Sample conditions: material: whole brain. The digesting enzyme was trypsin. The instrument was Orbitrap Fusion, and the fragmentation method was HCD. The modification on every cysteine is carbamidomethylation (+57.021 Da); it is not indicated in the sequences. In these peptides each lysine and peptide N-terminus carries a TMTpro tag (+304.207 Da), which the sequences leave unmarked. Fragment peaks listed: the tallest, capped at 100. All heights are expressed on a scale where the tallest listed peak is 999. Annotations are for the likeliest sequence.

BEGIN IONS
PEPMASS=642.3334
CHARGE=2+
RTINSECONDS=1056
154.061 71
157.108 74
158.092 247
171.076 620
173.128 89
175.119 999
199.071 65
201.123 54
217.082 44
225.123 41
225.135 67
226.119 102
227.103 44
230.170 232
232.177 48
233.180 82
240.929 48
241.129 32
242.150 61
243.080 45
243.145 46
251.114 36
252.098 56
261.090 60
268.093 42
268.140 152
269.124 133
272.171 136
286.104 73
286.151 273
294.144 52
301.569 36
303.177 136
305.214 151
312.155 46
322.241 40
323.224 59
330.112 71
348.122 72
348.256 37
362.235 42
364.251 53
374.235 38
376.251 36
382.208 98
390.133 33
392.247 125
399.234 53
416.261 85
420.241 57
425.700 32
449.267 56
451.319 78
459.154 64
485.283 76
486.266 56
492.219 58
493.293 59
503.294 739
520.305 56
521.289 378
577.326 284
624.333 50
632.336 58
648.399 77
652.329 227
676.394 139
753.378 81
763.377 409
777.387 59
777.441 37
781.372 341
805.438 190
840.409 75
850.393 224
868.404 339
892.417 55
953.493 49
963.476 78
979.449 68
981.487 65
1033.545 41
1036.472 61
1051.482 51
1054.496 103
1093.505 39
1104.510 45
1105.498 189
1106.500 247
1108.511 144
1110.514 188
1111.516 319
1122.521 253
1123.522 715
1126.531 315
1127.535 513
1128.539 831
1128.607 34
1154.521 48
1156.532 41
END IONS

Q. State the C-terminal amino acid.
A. Arginine, R.

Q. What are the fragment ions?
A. 175.119 y1, 503.294 y4, 763.377 y6, 521.289 b2, 781.372 b4, 868.404 b5, 286.151 y2-NH3, 158.092 y1-NH3, 652.329 b3, 850.393 b5-H2O, 305.214 intact tag, 303.177 y2, 392.247 b1, 416.261 y3, 753.378 a4, 963.476 b6-H2O, 485.283 y4-H2O, 840.409 a5, 157.108 y1-H2O, 348.122 internal MES, 330.112 internal MES-H2O, 981.487 b6, 493.293 a2, 632.336 y5, 486.266 y4-NH3, 892.417 y7, 364.251 a1, 399.234 y3-NH3, 624.333 a3, 953.493 a6, 243.145 y4-H2O^2+, 390.133 internal EME

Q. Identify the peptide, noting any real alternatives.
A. SEMESLQR [0.99]

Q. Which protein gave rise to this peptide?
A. Rho GTPase-activating protein 35 (Arhgap35, P81128), residues 1290 to 1297.